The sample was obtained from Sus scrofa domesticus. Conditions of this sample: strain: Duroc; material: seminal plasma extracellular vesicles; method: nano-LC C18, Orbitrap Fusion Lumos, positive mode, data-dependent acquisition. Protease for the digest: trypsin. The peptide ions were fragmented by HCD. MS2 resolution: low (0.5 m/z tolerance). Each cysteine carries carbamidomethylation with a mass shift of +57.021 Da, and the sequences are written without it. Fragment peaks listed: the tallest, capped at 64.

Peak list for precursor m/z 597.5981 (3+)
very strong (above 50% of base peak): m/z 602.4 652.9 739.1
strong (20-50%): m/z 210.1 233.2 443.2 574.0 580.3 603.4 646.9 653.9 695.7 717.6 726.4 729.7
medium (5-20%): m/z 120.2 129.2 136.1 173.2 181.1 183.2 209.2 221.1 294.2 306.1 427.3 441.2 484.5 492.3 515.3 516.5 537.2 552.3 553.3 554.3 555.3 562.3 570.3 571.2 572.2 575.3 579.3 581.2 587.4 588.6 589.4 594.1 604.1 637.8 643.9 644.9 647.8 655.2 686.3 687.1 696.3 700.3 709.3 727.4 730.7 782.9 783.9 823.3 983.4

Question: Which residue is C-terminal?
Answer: M = methionine.

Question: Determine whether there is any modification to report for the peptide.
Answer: Nope.

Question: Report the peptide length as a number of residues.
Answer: The peptide has 14 residues.

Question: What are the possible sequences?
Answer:
- EPLFTGYCNHEHRM, probability 0.99

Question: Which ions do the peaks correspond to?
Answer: 120.2 = F immonium, 136.1 = Y immonium, 209.2 = b2-H2O, 306.1 = y2, 443.2 = y3, 492.3 = y7^2, 570.3 = b5-H2O, 572.2 = y4, 574.0 = y8^2, 602.4 = y9^2, 652.9 = y10^2, 709.3 = y5, 726.4 = y11^2, 782.9 = y12^2, 823.3 = y6, 983.4 = y7

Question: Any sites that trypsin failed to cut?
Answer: 1, located after R13.

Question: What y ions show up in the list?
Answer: y2, y3, y4, y5, y6, y7, y8, y9, y10, y11 and y12.

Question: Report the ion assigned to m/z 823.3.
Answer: m/z 823.3: y6, the last 6 residues (NHEHRM), charge 1+.